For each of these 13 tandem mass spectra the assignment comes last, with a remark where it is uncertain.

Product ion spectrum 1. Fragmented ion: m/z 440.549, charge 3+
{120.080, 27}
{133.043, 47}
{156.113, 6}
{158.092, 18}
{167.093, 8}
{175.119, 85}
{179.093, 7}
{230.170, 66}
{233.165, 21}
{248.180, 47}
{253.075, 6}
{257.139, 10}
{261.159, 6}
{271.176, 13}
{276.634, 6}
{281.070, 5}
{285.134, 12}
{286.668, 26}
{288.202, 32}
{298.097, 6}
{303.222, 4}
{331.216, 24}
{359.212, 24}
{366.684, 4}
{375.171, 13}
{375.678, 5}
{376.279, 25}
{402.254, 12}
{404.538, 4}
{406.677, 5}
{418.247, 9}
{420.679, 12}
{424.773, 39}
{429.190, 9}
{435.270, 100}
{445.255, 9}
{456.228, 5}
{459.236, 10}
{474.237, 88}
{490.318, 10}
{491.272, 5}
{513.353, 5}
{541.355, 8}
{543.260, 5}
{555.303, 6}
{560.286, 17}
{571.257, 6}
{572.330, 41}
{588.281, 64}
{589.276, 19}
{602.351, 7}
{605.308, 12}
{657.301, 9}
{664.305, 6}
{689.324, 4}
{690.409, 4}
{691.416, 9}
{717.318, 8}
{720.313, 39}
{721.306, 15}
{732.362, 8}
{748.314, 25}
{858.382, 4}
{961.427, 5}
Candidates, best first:
1) (tmt)-EDNC(cam)HFLR: 99%
Annotation: 175.119: y1 +R, 288.202: y2 +L, 435.270: y3 +F, 572.330: y4 +H, 286.668: y4^2, 732.362: y5 +C(cam), 366.684: y5^2, 961.427: y7 +DN, 359.212: b1 +(tmt)-E, 474.237: b2 +D, 588.281: b3 +N, 748.314: b4 +C(cam), 158.092: y1-17, 271.176: y2-17, 418.247: y3-17, 555.303: y4-17, 456.228: b2-18, 571.257: b3-17, 331.216: a1, 560.286: a3, 720.313: a4, 233.165: FL-28 internal, 257.139: HF-28 internal, 261.159: FL internal, 285.134: HF internal, 298.097: C(cam)H internal, 120.080: imm(F), 133.043: imm(C(cam)), 230.170: whole tag

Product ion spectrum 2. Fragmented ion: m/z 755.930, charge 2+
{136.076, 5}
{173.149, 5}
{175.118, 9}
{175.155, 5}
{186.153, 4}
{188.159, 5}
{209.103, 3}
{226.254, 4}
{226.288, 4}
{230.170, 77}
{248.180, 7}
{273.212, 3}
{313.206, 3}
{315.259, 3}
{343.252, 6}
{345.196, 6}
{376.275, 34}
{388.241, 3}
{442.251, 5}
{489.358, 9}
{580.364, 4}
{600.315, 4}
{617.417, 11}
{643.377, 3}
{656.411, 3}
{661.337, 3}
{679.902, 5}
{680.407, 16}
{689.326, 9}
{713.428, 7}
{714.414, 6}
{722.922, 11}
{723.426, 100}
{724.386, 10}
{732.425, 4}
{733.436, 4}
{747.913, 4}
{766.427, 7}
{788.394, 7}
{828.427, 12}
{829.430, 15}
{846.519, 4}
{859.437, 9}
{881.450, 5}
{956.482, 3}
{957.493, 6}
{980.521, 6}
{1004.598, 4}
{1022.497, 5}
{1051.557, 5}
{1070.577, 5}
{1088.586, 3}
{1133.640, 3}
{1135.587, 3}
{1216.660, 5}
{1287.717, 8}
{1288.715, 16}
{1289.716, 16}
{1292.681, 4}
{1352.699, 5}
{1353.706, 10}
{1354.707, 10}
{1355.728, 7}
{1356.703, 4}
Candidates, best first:
1) (tmt)-DNTEVAYLK(tmt): 90%
Annotation: 376.275: y1 +K(tmt), 489.358: y2 +L, 345.196: b1 +(tmt)-D, 689.326: b4 +NTE, 788.394: b5 +V, 859.437: b6 +A, 1022.497: b7 +Y, 1135.587: b8 +L, 661.337: a4, 136.076: imm(Y), 230.170: whole tag

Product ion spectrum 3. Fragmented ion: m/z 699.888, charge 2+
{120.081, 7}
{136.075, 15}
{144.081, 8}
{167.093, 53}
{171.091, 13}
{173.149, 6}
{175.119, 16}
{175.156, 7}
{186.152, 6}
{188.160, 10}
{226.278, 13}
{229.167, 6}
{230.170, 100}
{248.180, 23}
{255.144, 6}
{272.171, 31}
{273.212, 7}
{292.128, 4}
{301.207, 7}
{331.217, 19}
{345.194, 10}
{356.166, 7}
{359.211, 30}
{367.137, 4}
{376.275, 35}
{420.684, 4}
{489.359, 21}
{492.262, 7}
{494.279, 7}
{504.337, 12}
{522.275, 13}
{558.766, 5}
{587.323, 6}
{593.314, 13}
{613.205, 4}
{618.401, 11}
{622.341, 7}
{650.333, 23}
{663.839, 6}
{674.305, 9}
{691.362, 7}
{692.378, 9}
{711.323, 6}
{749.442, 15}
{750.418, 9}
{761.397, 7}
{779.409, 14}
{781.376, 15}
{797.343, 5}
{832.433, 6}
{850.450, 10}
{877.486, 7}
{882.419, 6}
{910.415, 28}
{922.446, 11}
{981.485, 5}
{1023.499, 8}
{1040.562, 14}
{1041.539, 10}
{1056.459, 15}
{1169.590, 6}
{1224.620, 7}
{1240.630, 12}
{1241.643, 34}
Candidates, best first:
1) (tmt)-EYQMELK(tmt): 99%
Annotation: 376.275: y1 +K(tmt), 489.359: y2 +L, 618.401: y3 +E, 749.442: y4 +M, 1040.562: y6 +YQ, 359.211: b1 +(tmt)-E, 522.275: b2 +Y, 650.333: b3 +Q, 781.376: b4 +M, 910.415: b5 +E, 1023.499: b6 +L, 331.217: a1, 494.279: a2, 622.341: a3, 882.419: a5, 136.075: imm(Y), 230.170: whole tag

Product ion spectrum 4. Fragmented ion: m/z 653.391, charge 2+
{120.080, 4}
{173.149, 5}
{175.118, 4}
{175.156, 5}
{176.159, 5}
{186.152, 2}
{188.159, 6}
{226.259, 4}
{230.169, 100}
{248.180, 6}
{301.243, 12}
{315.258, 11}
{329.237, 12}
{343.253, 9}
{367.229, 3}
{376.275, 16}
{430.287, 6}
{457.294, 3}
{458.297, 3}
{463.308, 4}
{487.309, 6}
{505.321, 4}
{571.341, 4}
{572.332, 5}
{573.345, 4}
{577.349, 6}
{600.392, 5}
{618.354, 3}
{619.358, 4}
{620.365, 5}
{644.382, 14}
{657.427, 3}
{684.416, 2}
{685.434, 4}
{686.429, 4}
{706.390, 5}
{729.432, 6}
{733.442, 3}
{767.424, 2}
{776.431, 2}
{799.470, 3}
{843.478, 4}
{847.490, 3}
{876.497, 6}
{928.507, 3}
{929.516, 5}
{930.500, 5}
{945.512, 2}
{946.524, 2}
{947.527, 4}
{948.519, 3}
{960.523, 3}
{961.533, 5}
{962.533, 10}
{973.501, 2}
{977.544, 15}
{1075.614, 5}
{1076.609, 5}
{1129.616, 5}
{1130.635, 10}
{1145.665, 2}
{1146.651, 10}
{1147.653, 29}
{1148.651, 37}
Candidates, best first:
1) (tmt)-VTGLENSK(tmt): 99%
Annotation: 376.275: y1 +K(tmt), 463.308: y2 +S, 577.349: y3 +N, 706.390: y4 +E, 876.497: y6 +GL, 977.544: y7 +T, 329.237: b1 +(tmt)-V, 430.287: b2 +T, 487.309: b3 +G, 600.392: b4 +L, 729.432: b5 +E, 843.478: b6 +N, 930.500: b7 +S, 960.523: y7-17, 301.243: a1, 644.382: p-18^2, 230.169: whole tag

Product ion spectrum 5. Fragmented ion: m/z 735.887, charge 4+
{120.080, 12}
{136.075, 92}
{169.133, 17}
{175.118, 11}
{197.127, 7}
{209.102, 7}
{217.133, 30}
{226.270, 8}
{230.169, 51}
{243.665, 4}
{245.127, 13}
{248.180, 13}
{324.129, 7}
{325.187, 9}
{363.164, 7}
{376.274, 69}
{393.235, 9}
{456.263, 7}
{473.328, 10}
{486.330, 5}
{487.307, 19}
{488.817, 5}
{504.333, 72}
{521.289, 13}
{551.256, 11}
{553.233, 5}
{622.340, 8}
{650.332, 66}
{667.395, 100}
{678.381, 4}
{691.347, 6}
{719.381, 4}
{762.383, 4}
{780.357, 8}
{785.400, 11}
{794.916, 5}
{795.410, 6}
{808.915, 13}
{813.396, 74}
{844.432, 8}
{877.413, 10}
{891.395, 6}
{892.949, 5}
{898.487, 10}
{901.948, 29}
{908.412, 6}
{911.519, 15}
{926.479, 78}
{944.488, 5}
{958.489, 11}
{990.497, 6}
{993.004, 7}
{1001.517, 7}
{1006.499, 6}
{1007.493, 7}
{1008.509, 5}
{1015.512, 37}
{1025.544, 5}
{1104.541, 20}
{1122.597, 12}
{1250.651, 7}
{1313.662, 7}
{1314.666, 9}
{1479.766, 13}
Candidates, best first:
1) (tmt)-YQEYIPVQTGAHADLNPFYQK(tmt): 99%
Annotation: 376.274: y1 +K(tmt), 504.333: y2 +Q, 667.395: y3 +Y, 911.519: y5 +PF, 456.263: y5^2, 795.410: y12^2, 393.235: b1 +(tmt)-Y, 521.289: b2 +Q, 650.332: b3 +E, 813.396: b4 +Y, 926.479: b5 +I, 1122.597: b7 +PV, 1250.651: b8 +Q, 1479.766: b11 +TGA, 808.915: b12^2 +H, 844.432: b13^2 +A, 901.948: b14^2 +D, 958.489: b15^2 +L, 1015.512: b16^2 +N, 487.307: y2-17, 1006.499: b6-17, 892.949: b14-18^2, 622.340: a3, 785.400: a4, 898.487: a5, 169.133: PV-28 internal, 197.127: PV internal, 209.102: AH internal, 217.133: PF-28 internal, 245.127: PF internal, 324.129: HAD internal, 325.187: PVQ internal, 120.080: imm(F), 136.075: imm(Y), 230.169: whole tag, 1007.493: b6-17 M+1

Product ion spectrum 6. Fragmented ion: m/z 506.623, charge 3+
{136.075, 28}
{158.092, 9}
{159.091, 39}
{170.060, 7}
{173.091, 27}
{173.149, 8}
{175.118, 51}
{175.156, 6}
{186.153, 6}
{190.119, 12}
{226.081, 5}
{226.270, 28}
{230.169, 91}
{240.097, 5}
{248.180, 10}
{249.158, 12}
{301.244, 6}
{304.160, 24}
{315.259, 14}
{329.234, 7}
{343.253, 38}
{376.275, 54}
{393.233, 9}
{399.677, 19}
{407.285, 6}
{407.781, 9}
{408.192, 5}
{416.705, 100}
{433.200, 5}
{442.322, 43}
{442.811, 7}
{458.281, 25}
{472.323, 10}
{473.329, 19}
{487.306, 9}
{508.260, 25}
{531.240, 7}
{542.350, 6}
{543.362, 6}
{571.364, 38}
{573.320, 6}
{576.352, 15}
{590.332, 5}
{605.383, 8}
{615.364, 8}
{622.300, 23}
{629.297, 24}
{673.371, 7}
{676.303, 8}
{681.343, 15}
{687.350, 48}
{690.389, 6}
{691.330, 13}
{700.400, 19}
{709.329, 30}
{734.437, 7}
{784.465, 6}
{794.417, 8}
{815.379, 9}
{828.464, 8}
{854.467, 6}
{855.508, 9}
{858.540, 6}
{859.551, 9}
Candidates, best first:
1) (tmt)-LVEEQNAEK(tmt): 99%
Annotation: 376.275: y1 +K(tmt), 576.352: y3 +AE, 690.389: y4 +N, 343.253: b1 +(tmt)-L, 442.322: b2 +V, 571.364: b3 +E, 700.400: b4 +E, 828.464: b5 +Q, 487.306: y2-18, 673.371: y4-17, 315.259: a1, 230.169: whole tag

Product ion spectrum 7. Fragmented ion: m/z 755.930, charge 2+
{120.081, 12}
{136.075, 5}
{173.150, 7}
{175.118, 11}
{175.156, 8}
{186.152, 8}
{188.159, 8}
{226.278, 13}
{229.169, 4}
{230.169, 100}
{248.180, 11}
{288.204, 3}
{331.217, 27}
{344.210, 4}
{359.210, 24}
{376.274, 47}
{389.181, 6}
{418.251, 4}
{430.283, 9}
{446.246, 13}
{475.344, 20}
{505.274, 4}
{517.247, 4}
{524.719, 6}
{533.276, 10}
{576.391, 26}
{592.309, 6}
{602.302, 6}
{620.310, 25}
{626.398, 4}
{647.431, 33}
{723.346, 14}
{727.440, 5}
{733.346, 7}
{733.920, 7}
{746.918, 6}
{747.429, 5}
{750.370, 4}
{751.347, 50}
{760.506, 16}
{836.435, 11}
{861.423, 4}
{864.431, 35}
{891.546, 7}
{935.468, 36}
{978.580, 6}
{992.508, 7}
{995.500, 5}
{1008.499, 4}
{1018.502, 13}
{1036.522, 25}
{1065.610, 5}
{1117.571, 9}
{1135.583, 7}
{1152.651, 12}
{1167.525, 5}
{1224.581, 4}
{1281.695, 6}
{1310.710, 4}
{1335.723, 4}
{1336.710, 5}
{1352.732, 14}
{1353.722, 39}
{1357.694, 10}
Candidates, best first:
1) (tmt)-ESSSMLATVK(tmt): 99%
Annotation: 376.274: y1 +K(tmt), 475.344: y2 +V, 576.391: y3 +T, 647.431: y4 +A, 760.506: y5 +L, 891.546: y6 +M, 978.580: y7 +S, 1065.610: y8 +S, 1152.651: y9 +S, 359.210: b1 +(tmt)-E, 446.246: b2 +S, 533.276: b3 +S, 620.310: b4 +S, 751.347: b5 +M, 864.431: b6 +L, 935.468: b7 +A, 1036.522: b8 +T, 1135.583: b9 +V, 602.302: b4-18, 733.346: b5-18, 1018.502: b8-18, 1117.571: b9-18, 331.217: a1, 418.251: a2, 505.274: a3, 592.309: a4, 836.435: a6, 746.918: p-18^2, 747.429: p-17^2, 230.169: whole tag

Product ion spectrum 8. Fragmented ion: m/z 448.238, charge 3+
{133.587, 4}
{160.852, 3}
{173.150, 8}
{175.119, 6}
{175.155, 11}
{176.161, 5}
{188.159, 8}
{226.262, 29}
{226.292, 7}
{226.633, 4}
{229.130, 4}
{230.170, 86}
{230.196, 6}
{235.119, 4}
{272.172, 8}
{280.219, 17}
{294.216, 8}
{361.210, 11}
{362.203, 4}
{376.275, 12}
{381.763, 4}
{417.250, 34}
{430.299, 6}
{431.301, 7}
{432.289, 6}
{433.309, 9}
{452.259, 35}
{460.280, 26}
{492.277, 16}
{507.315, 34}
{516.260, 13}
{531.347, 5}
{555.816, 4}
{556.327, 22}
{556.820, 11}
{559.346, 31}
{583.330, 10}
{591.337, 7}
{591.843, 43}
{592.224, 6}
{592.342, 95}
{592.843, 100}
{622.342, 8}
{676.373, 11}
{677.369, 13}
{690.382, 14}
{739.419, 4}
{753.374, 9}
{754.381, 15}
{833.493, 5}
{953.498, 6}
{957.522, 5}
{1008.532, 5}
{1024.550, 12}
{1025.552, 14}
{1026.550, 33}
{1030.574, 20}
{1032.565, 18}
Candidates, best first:
1) (tmt)-MVVMHPM(ox)PR: 90%
Annotation: 175.119: y1 +R, 272.172: y2 +P, 516.260: y4 +PM(ox), 361.210: b1 +(tmt)-M, 460.280: b2 +V, 559.346: b3 +V, 690.382: b4 +M, 452.259: y4-64, 432.289: a2, 531.347: a3, 230.170: whole tag

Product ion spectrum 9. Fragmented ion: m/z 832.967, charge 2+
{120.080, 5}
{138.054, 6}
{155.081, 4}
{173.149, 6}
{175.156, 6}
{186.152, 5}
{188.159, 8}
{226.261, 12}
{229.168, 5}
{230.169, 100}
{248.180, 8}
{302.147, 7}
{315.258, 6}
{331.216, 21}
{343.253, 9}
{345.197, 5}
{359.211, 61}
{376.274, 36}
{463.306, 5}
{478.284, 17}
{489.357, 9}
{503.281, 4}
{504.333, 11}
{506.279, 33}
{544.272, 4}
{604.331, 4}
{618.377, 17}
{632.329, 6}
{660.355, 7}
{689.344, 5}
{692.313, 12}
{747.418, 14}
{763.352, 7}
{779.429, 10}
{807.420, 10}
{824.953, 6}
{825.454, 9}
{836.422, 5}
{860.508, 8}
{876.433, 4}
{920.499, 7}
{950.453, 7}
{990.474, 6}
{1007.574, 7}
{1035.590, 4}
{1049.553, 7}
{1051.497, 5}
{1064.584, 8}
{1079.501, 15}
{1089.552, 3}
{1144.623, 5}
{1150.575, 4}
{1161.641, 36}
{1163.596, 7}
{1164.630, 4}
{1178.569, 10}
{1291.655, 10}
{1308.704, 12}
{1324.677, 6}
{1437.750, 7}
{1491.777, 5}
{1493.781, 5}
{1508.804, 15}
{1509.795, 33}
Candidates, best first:
1) (tmt)-DTMDAINVLSK(tmt): 90%
Annotation: 376.274: y1 +K(tmt), 463.306: y2 +S, 345.197: b1 +(tmt)-D, 692.313: b4 +TMD, 763.352: b5 +A, 876.433: b6 +I, 990.474: b7 +N, 1089.552: b8 +V, 230.169: whole tag

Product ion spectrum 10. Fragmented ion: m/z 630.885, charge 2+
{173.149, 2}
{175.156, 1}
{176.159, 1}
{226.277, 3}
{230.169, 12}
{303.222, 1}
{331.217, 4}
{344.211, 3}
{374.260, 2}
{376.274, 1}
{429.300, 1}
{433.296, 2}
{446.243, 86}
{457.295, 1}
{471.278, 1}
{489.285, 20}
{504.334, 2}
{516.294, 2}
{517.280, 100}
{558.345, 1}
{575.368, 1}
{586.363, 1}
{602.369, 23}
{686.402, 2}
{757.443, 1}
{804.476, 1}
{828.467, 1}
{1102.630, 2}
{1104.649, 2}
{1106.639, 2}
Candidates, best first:
1) (tmt)-NLTQAAGK(tmt): 90%
Annotation: 376.274: y1 +K(tmt), 433.296: y2 +G, 504.334: y3 +A, 575.368: y4 +A, 804.476: y6 +TQ, 344.211: b1 +(tmt)-N, 457.295: b2 +L, 558.345: b3 +T, 686.402: b4 +Q, 757.443: b5 +A, 828.467: b6 +A, 429.300: a2, 230.169: whole tag

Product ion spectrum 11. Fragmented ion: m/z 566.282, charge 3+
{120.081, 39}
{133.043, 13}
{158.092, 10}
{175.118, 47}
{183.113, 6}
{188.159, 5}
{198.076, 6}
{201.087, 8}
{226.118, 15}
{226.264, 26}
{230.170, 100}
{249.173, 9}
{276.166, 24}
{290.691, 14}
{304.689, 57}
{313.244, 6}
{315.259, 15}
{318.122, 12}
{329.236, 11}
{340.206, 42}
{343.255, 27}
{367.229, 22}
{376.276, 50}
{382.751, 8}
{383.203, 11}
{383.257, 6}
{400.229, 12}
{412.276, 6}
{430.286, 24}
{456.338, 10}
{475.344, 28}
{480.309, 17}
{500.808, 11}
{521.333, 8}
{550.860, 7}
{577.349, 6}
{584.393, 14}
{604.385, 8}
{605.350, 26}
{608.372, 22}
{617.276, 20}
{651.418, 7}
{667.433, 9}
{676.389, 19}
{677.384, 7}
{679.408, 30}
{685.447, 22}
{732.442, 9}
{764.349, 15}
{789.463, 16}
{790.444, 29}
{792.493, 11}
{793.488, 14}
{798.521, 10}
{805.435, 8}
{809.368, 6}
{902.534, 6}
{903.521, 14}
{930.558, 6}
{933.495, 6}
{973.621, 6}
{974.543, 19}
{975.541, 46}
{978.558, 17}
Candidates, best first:
1) (tmt)-VFEAEQFGC(cam)PQR: 99%
Annotation: 175.118: y1 +R, 400.229: y3 +PQ, 617.276: y5 +GC(cam), 764.349: y6 +F, 329.236: b1 +(tmt)-V, 605.350: b3 +FE, 676.389: b4 +A, 805.435: b5 +E, 933.495: b6 +Q, 158.092: y1-17, 383.203: y3-17, 577.349: a3, 120.081: imm(F), 133.043: imm(C(cam)), 230.170: whole tag

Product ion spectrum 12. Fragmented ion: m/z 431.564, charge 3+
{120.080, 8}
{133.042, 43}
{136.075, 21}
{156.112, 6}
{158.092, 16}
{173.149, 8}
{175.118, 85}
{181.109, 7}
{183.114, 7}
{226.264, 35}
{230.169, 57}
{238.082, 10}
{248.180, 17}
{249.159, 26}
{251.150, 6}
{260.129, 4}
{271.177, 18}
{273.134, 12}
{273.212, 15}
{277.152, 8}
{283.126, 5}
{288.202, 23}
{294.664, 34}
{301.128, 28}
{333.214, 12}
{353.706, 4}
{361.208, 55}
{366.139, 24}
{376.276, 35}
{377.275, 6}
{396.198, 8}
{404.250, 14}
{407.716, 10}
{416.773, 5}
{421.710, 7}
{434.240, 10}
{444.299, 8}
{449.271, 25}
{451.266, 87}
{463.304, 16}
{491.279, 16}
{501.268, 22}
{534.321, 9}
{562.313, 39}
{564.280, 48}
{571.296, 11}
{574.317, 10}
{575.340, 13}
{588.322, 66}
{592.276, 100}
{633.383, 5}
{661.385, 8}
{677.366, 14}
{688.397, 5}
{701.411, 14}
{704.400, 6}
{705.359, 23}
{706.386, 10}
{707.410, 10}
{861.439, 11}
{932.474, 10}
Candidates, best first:
1) (tmt)-MAC(cam)IHYLR: 99%
Annotation: 175.118: y1 +R, 288.202: y2 +L, 451.266: y3 +Y, 588.322: y4 +H, 294.664: y4^2, 701.411: y5 +I, 861.439: y6 +C(cam), 932.474: y7 +A, 361.208: b1 +(tmt)-M, 592.276: b3 +AC(cam), 705.359: b4 +I, 421.710: b5^2 +H, 158.092: y1-17, 271.177: y2-17, 434.240: y3-17, 571.296: y4-17, 333.214: a1, 404.250: a2, 564.280: a3, 677.366: a4, 249.159: YL-28 internal, 251.150: IH internal, 273.134: HY-28 internal, 277.152: YL internal, 301.128: HY internal, 133.042: imm(C(cam)), 136.075: imm(Y), 230.169: whole tag

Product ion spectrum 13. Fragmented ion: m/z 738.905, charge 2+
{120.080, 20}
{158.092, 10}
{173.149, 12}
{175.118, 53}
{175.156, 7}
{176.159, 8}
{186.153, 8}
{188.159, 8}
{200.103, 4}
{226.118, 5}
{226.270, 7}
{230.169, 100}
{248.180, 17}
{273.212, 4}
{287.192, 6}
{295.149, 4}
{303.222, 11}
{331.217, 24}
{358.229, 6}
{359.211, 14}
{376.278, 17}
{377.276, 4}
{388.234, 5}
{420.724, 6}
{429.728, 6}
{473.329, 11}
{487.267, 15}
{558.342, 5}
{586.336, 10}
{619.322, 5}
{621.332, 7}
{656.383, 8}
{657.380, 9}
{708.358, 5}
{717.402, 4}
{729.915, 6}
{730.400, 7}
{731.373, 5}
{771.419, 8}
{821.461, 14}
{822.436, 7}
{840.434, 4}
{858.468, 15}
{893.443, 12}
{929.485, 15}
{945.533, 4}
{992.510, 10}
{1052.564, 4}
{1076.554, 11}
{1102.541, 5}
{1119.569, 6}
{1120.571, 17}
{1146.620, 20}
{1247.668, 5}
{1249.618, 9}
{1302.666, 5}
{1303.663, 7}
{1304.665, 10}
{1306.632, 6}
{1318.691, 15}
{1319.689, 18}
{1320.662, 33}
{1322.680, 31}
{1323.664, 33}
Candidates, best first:
1) (tmt)-QSSSPEQQK(tmt): 65%
Annotation: 376.278: y1 +K(tmt), 945.533: y6, 1119.569: y8 +SS, 358.229: b1 +(tmt)-Q, 619.322: b4 +SSS, 1102.541: y8-17, 729.915: p-18^2, 730.400: p-17^2, 230.169: whole tag

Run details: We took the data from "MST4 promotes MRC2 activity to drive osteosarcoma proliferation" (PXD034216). The sample is from Homo sapiens. Conditions of this sample: strain: SaOS-2; material: osteosarcoma cells; tmt mix: MST4 overexpression and empty vector control, three replicates each. Cleaved with trypsin. The instrument was Orbitrap Fusion, and the fragmentation method was HCD.